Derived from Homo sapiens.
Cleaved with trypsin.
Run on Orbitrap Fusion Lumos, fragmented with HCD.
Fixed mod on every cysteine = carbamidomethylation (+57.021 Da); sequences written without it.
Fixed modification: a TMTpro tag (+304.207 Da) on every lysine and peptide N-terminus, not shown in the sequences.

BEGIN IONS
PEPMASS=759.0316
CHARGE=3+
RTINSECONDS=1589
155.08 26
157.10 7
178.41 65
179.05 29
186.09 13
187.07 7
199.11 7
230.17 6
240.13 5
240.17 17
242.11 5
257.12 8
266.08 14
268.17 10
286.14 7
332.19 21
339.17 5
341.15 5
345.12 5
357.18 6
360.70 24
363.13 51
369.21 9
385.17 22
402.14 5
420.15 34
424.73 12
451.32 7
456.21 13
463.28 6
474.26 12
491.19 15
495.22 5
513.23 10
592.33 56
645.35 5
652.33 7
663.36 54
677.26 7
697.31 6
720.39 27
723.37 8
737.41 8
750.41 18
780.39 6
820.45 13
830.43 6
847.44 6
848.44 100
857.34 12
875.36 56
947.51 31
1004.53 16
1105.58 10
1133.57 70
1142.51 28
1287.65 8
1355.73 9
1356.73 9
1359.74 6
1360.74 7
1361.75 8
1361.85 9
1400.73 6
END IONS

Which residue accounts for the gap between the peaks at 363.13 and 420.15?
The match is glycine (G): gap 57.02, residue mass 57.02.

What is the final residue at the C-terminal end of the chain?
That is cysteine (C).

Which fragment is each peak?
179.05 = y1 +C; 266.08 = y2 +S; 363.13 = y3 +P; 420.15 = y4 +G; 491.19 = y5 +A; 677.26 = y7 +GE; 875.36 = y9 +PT; 1142.51 = y12 +PGI; 463.28 = b2 +GT; 592.33 = b3 +E; 663.36 = b4 +A; 720.39 = b5 +G; 848.44 = b6 +Q; 947.51 = b7 +V; 1004.53 = b8 +G; 1133.57 = b9 +E; 1287.65 = b11 +PG; 1400.73 = b12 +I; 345.12 = y3-H2O; 402.14 = y4-H2O; 857.34 = y9-H2O; 645.35 = b4-H2O; 830.43 = b6-H2O; 820.45 = a6; 1105.58 = a9; 155.08 = int PG; 157.10 = int VG; 186.09 = int GQ; 187.07 = int GE; 199.11 = int PT; 242.11 = int GPS; 257.12 = int AGQ; 268.17 = int PGI; 286.14 = int VGE; 341.15 = int GEPG; 385.17 = int PTGE; 456.21 = int PTGEA; 513.23 = int PTGEAG

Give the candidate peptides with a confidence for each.
GTEAGQVGEPGIPTGEAGPSC
Match confidence: 99%